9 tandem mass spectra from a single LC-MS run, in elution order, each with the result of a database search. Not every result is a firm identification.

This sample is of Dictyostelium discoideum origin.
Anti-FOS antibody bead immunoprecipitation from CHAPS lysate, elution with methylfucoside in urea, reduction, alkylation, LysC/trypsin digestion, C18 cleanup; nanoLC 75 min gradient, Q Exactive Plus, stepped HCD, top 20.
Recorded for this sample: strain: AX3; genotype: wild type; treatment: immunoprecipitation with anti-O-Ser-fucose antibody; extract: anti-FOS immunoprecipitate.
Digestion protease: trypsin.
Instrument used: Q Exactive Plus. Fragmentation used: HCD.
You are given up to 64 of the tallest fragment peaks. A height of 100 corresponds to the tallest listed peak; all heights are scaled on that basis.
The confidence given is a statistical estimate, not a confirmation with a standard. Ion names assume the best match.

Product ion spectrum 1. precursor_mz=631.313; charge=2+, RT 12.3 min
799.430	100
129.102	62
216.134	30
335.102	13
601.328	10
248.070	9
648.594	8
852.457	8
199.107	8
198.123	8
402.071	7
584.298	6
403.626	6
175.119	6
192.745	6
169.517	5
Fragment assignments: {"y1 +R": 175.119, "y5": 601.328, "y7 +PT": 799.430, "b2 +C[+57.0215]S": 248.070, "b3 +S": 335.102, "y5-NH3": 584.298, "int(SK-H2O)": 198.123, "int(PT)": 199.107, "int(SK)": 216.134}
Hits:
#1 C[+57.0215]SSKPTPTVER (confidence 99%)
Share of listed intensity explained: 65%; Bond coverage: 5 of 10; Protein match: MRH domain-containing protein (DDB_G0275195, Q553Z2); Organism: Dictyostelium discoideum; Stretches of unproven order: C1-S2, P5-T6, P7-E10

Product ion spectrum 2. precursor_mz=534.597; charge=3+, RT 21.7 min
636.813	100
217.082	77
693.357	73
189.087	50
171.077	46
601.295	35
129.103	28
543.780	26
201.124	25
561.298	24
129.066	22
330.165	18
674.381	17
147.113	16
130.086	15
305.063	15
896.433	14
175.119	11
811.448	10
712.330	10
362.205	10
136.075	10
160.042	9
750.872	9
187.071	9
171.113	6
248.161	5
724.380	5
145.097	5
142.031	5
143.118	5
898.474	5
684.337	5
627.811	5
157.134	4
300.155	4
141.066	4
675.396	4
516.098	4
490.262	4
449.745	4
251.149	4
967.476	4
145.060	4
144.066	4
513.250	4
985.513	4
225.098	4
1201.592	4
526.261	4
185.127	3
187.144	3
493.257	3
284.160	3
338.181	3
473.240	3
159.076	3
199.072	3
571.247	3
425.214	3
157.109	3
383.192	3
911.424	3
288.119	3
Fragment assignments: {"y1 +K": 147.113, "y2 +T": 248.161, "y3 +N": 362.205, "y4 +Q": 490.262, "y5 +A": 561.298, "y6 +L": 674.381, "y7 +H": 811.448, "y8 +S": 898.474, "y8++": 449.745, "y9 +S": 985.513, "y9++": 493.257, "y10++ +T": 543.780, "y11 +D": 1201.592, "y11++": 601.295, "y12++ +A": 636.813, "y13++ +I": 693.357, "y14++ +D": 750.872, "b2 +TD": 217.082, "b3 +I": 330.165, "y1-H2O": 129.103, "y1-NH3": 130.086, "y4-NH3": 473.240, "y12-H2O++": 627.811, "b2-H2O": 199.072, "b4-H2O": 383.192, "a2": 189.087, "int(IA-CO)": 157.134, "int(AD-CO)": 159.076, "int(IA)": 185.127, "int(AD)": 187.071, "int(SH)": 225.098, "int(HL)": 251.149, "int(ADT)": 288.119, "int(DIA)": 300.155, "int(SHL)": 338.181, "int(SSHL)": 425.214}
Hits:
#1 TDIADTSSHLAQNTK (confidence 99%)
Share of listed intensity explained: 71%; Bond coverage: 14 of 14; Stretches of unproven order: none

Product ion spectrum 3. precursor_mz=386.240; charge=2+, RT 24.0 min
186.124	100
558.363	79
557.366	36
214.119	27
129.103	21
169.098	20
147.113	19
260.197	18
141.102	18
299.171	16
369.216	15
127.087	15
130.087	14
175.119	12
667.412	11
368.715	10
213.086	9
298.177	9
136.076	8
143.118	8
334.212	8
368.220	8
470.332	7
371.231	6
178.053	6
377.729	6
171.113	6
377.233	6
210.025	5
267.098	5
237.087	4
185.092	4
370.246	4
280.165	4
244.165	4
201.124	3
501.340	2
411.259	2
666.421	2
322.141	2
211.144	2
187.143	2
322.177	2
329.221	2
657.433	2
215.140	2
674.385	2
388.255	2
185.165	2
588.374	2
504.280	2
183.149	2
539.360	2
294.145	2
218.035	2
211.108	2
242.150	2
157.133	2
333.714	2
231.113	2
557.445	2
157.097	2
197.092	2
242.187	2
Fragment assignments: {"y1 +K": 147.113, "y2 +L": 260.197, "y3 +Q": 388.255, "y4 +I": 501.340, "y5 +G": 558.363, "y6 +V": 657.433, "y6++": 329.221, "b2 +NV": 214.119, "y1-H2O": 129.103, "y1-NH3": 130.087, "y2-H2O": 242.187, "y3-H2O": 370.246, "y3-NH3": 371.231, "b2-NH3": 197.092, "a2": 186.124, "precursor-H2O++": 377.233, "precursor-NH3++": 377.729, "int(GI-CO)": 143.118, "int(VG)": 157.097, "int(GI)": 171.113, "int(IQ)": 242.150, "int(GIQ)": 299.171}
Hits:
#1 NVGIQLK (confidence 98%)
Share of listed intensity explained: 57%; Bond coverage: 6 of 6; Protein match: BAR domain-containing protein (DDB_G0285851, Q54MM9); Organism: Dictyostelium discoideum; Stretches of unproven order: none

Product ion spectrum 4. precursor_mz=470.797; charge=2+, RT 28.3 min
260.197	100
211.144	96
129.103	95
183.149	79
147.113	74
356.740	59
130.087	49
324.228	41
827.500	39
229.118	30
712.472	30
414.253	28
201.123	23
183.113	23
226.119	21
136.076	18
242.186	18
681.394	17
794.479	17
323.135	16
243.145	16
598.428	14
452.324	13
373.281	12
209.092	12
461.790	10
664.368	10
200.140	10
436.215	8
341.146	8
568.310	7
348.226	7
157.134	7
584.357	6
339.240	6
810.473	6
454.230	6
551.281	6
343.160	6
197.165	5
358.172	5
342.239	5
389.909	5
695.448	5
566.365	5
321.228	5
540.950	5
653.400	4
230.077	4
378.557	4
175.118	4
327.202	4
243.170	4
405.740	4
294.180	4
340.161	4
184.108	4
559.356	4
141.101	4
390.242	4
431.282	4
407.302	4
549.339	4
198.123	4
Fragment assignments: no ion series assigned
Hits: none found

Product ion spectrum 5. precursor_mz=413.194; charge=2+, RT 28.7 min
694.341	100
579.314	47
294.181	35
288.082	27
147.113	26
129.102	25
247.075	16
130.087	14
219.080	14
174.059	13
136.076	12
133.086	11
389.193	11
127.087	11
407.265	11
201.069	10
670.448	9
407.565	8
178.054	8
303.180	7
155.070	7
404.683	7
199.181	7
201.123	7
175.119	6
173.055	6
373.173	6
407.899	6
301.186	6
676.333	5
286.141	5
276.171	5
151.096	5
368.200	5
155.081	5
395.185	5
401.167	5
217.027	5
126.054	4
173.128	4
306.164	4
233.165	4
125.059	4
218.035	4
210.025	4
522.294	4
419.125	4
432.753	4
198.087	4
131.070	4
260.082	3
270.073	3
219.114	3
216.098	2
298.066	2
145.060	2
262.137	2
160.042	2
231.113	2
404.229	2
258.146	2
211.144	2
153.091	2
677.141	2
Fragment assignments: {"y1 +K": 147.113, "y2 +F": 294.181, "y3 +I": 407.265, "y4 +D": 522.294, "y5 +G": 579.314, "y6 +D": 694.341, "b2 +MD": 247.075, "b4 +GD": 419.125, "y1-H2O": 129.102, "y1-NH3": 130.087, "y2-H2O": 276.171, "y6-H2O": 676.333, "a2": 219.080, "precursor-NH3++": 404.683, "int(DG-CO)": 145.060, "int(DG)": 173.055, "int(GDI)": 286.141, "int(DGD)": 288.082, "int(DGDI)": 401.167}
Hits:
#1 MDGDIFK (confidence 98%)
Share of listed intensity explained: 60%; Bond coverage: 6 of 6; Protein match: Calcium-binding protein F (cbpF, Q54QT9); Organism: Dictyostelium discoideum; Stretches of unproven order: none

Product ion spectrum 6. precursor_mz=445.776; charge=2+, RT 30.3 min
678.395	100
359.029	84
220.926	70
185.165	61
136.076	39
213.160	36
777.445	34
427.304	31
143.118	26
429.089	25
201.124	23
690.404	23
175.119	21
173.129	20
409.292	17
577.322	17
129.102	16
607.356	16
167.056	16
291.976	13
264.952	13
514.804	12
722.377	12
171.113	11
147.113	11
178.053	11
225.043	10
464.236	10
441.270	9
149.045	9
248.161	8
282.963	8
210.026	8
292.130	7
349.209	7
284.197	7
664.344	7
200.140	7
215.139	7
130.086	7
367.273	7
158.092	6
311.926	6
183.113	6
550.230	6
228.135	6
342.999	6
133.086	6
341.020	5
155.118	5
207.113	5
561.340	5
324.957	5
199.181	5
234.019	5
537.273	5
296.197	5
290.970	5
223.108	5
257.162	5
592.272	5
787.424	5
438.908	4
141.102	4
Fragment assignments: no ion series assigned
Hits: none found

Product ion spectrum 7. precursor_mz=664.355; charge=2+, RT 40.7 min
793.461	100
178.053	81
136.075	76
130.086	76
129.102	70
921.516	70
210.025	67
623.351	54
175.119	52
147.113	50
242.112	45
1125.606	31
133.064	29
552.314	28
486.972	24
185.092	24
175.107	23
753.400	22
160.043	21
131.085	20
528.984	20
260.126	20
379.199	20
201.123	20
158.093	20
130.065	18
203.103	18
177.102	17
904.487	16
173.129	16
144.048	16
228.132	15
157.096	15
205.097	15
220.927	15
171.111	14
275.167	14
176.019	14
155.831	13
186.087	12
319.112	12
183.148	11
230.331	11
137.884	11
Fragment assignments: {"y1 +R": 175.119, "y4 +TYI": 552.314, "y5 +A": 623.351, "y7 +GL": 793.461, "y8 +Q": 921.516, "y10 +GF": 1125.606, "b2 +TT": 203.103, "b3 +G": 260.126, "y1-NH3": 158.093, "y8-NH3": 904.487, "b2-H2O": 185.092, "b3-H2O": 242.112, "a2": 175.107, "int(GL)": 171.111, "int(GF-CO)": 177.102, "int(QG)": 186.087, "int(GF)": 205.097, "immonium Y": 136.075}
Hits:
#1 TTGFQGLATYIR (confidence 98%)
Share of listed intensity explained: 47%; Bond coverage: 7 of 11; Protein match: Large ribosomal subunit protein bL21m (mrpl21, Q54IF0); Organism: Dictyostelium discoideum; Stretches of unproven order: G6-L7, T9-I11

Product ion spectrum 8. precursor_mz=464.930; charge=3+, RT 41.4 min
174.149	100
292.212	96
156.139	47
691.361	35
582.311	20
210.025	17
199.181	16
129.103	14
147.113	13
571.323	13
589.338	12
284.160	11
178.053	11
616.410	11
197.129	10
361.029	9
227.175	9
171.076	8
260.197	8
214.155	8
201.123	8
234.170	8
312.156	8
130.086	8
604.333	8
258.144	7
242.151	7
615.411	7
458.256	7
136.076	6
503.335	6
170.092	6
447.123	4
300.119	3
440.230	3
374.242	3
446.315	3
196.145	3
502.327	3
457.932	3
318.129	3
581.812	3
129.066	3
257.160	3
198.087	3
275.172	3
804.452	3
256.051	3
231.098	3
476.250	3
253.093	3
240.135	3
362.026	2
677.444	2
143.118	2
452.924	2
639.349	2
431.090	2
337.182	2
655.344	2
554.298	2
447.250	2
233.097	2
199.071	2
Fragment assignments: {"y1 +K": 147.113, "y2 +Q": 275.172, "y3 +V": 374.242, "y5 +TE": 604.333, "y6 +S": 691.361, "y7 +I": 804.452, "b2 +QI": 242.151, "b4 +FS": 476.250, "b5 +L": 589.338, "y1-H2O": 129.103, "y1-NH3": 130.086, "y2-H2O": 257.160, "y2-NH3": 258.144, "y6-H2O++": 337.182, "b5-H2O": 571.323, "a2": 214.155}
Hits:
#1 QIFSLISTEVQK (confidence 99%)
Share of listed intensity explained: 22%; Bond coverage: 8 of 11; Protein match: RCR-type E3 ubiquitin transferase (DDB_G0284853, Q54P29); Organism: Dictyostelium discoideum; Stretches of unproven order: Q1-I2, F3-S4, T8-E9

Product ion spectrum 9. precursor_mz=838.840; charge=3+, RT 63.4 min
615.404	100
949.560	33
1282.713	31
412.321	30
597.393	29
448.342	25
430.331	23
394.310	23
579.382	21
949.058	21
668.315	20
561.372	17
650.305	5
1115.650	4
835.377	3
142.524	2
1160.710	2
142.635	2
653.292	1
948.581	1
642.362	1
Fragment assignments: no ion series assigned
Hits: unidentified